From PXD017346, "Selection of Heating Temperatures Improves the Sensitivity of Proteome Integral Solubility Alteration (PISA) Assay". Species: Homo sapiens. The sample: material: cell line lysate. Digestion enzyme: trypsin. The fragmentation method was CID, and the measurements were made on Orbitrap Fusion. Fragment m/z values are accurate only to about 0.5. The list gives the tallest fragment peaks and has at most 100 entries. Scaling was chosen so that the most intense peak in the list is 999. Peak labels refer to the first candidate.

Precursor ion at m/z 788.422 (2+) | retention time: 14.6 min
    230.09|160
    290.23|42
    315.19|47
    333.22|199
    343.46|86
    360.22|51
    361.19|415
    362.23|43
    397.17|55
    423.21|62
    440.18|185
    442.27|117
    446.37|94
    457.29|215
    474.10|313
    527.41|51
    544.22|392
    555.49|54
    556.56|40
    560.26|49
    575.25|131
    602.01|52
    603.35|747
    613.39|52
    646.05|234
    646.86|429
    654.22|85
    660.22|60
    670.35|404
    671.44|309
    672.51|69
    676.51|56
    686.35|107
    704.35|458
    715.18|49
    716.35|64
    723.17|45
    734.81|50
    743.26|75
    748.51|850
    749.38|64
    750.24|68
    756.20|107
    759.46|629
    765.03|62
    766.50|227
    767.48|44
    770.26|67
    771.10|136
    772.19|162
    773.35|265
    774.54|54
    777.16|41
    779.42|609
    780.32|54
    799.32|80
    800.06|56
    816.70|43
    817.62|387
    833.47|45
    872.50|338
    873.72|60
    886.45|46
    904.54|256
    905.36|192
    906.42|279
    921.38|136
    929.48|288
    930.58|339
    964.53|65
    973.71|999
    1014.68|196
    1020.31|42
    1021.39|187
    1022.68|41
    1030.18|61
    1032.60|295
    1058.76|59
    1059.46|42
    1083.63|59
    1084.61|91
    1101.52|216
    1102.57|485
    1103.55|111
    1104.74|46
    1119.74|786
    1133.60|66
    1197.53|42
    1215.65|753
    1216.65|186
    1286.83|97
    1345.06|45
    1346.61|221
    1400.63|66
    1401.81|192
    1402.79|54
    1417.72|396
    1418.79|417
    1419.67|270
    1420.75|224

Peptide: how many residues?
Number of residues: 12.

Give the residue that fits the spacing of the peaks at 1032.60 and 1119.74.
The gap amounts to 87.14; the matching residue is serine (S) at residue mass 87.03.

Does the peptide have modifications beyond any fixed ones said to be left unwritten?
Yes; a TMT 6/10/11-plex tag on the N-terminus.

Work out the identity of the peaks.
333.22 (a1); 360.22 (y3); 361.19 (b1); 362.23 (b1 M+1); 440.18 (y4-NH3); 446.37 (a2); 457.29 (y4); 474.10 (b2); 527.41 (y5-NH3); 544.22 (y5); 575.25 (a3); 603.35 (b3); 676.51 (a4); 686.35 (b4-H2O); 704.35 (b4); 759.46 (y7); 779.42 (prec-H2O(2+)); 817.62 (b5); 872.50 (y8); 886.45 (b6-H2O); 904.54 (b6); 973.71 (y9); 1014.68 (b7-H2O); 1032.60 (b7); 1084.61 (y10-H2O); 1101.52 (b8-H2O); 1102.57 (y10); 1103.55 (y10 M+1); 1119.74 (b8); 1197.53 (y11-H2O); 1215.65 (y11); 1401.81 (b11); 1402.79 (b11 M+1)

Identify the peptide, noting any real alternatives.
[+229.1629]-MLETLSQSPQGR
Assignment confidence: secure, 99%

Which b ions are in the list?
b1, b2, b3, b4, b5, b6, b7, b8 and b11.

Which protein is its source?
Poly(rC)-binding protein 1 (PCBP1, Q15365), residues 166 to 177.

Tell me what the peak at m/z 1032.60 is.
You are looking at b7 at m/z 1032.60, which corresponds to the first 7 residues (MLETLSQ), charge 1+.

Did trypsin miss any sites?
No site was missed.